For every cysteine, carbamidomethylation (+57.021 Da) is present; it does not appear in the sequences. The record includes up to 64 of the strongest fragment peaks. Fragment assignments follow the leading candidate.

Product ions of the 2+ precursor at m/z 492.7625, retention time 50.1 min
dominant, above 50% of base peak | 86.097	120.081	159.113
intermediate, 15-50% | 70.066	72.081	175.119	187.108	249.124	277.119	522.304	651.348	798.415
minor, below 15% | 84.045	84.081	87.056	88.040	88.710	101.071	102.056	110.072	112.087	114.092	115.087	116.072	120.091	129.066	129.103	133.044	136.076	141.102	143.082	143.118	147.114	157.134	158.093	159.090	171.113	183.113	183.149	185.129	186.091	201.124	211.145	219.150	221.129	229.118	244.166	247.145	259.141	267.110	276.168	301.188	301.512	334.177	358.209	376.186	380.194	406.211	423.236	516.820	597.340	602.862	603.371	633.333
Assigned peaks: 175.119 (y1 +R), 276.168 (y2 +T), 423.236 (y3 +F), 522.304 (y4 +V), 651.348 (y5 +E), 798.415 (y6 +F), 187.108 (b2 +SV), 334.177 (b3 +F), 158.093 (y1-NH3), 259.141 (y2-NH3), 406.211 (y3-NH3), 633.333 (y5-H2O), 159.113 (a2), 201.124 (internal-EV-CO), 219.150 (internal-VF-CO), 221.129 (internal-FT-CO), 229.118 (internal-EV), 247.145 (internal-VF), 249.124 (internal-FT), 277.119 (internal-FE), 376.186 (internal-VFE), 72.081 (imm(V)), 84.045 (imm(E-H2O)), 102.056 (imm(E)), 112.087 (imm(R-NH3)), 120.081 (imm(F))
Best candidate: SVFEVFTR
Certainty: 99%
Mods: none
Precursor mass error: +2.9 ppm
Bonds covered: 6 of 7
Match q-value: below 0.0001
From protein: Nicotinate phosphoribosyltransferase (OGH68_13230, A0ABY6I676)
Location: 40-47
Order not shown by the fragments: S1-V2

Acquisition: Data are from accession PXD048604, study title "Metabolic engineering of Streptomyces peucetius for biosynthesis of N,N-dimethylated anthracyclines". The sample was prepared from Streptomyces peucetius subsp. caesius. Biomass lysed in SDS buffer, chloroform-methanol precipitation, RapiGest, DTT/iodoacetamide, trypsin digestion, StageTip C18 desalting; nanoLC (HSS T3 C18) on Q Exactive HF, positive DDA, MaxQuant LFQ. Digestion was done with trypsin. The peptide ions were fragmented by HCD; the mass spectrometer was Q Exactive HF.